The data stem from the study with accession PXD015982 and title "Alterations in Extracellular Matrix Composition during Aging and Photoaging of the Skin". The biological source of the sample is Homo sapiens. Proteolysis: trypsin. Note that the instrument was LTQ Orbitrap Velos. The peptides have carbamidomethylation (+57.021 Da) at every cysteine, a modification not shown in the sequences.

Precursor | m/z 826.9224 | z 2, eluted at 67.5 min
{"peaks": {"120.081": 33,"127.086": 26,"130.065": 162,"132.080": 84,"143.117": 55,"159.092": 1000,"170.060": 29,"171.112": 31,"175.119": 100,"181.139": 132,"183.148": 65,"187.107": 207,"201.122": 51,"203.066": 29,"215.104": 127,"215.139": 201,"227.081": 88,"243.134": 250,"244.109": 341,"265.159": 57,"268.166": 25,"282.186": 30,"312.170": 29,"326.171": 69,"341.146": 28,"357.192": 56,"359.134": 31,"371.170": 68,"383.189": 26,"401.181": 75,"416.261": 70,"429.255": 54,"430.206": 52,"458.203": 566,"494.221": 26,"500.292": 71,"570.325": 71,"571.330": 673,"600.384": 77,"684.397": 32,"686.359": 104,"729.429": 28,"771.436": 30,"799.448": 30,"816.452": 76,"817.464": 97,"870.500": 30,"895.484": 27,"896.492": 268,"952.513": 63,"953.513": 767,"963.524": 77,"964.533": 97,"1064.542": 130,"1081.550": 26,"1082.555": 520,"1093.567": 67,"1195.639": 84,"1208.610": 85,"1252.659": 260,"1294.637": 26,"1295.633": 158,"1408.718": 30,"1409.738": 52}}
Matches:
1) DVWGIEGPIDAAFTR[Label:13C(6)] | 99%
PTMs: a heavy SILAC label on R15; Formula: C69[13C]6H111N19O23; Monoisotopic mass: 1651.8301 Da; Precursor mass error: +0.1 ppm; Matched intensity: 75%; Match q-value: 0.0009
Annotation: 181.139 y1, 282.186 y2, 429.255 y3, 500.292 y4, 571.330 y5, 686.359 y6, 896.492 y8, 953.513 y9, 1082.555 y10, 1195.639 y11, 1252.659 y12, 215.104 b2, 401.181 b3, 458.203 b4, 265.159 y2-NH3, 1064.542 y10-H2O, 187.107 a2, 430.206 a4, 143.117 internal-GI-CO, 171.112 internal-GI, 215.139 internal-IE-CO, 243.134 internal-IE, 244.109 internal-WG, 268.166 internal-GPI, 326.171 internal-PID, 357.192 internal-WGI, 383.189 internal-GPID, 120.081 imm F, 159.092 imm W